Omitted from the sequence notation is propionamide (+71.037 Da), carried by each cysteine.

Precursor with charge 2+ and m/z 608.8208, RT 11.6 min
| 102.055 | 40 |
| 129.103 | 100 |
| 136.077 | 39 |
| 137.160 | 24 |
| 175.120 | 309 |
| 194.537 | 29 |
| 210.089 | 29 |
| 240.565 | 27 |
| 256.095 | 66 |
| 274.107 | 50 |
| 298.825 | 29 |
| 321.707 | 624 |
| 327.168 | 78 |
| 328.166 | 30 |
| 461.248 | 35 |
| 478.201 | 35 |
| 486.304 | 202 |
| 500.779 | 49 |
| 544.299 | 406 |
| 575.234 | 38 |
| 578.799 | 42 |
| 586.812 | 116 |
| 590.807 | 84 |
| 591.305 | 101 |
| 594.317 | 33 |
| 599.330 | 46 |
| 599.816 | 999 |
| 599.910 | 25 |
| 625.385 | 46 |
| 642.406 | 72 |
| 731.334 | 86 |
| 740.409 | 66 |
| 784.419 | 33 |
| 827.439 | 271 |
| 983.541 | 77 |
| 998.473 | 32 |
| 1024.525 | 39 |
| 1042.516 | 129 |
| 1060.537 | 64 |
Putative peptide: ESGVSDRPLTR
Est. probability: 0.99
Alternative assignments: none in contention
Modified residues: none; Elemental formula: C49H85N17O19; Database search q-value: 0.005; From protein: Predicted ATPase of the ABC class (SAMN02745219_00454, A0A1M6BNC2); Position in protein: 208-218; Neutral mass: 1215.627 Da; Order taken from the database: V4-D6, P8-T10
Labelled peaks:
| 102.055 | 40 | a1
| 129.103 | 100 | unknown
| 136.077 | 39 | unknown
| 137.160 | 24 | unknown
| 175.120 | 309 | y1
| 194.537 | 29 | unknown
| 210.089 | 29 | unknown
| 240.565 | 27 | unknown
| 256.095 | 66 | b3-H2O
| 274.107 | 50 | b3
| 298.825 | 29 | unknown
| 321.707 | 624 | y5++
| 327.168 | 78 | unknown
| 328.166 | 30 | unknown
| 461.248 | 35 | unknown
| 478.201 | 35 | unknown
| 486.304 | 202 | y4
| 500.779 | 49 | y9++
| 544.299 | 406 | y10++
| 575.234 | 38 | b6
| 578.799 | 42 | unknown
| 586.812 | 116 | unknown
| 590.807 | 84 | unknown
| 591.305 | 101 | unknown
| 594.317 | 33 | unknown
| 599.330 | 46 | unknown
| 599.816 | 999 | precursor-H2O++
| 599.910 | 25 | unknown
| 625.385 | 46 | y5-NH3
| 642.406 | 72 | y5
| 731.334 | 86 | b7
| 740.409 | 66 | y6-NH3
| 784.419 | 33 | unknown
| 827.439 | 271 | y7-NH3
| 983.541 | 77 | y9-NH3
| 998.473 | 32 | unknown
| 1024.525 | 39 | unknown
| 1042.516 | 129 | b10
| 1060.537 | 64 | unknown

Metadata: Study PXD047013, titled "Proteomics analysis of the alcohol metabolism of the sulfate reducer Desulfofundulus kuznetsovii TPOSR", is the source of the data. The sample was taken from Desulfofundulus sp. TPOSR. Experimental condition: strain: TPOSR (DSM 110707); genome: GCF_011393055.1; material: cells; treatment: lactate (20 mM) as electron donor; time: mid-exponential phase. Cleavage enzyme: trypsin. Setup: Orbitrap Exploris 480, HCD.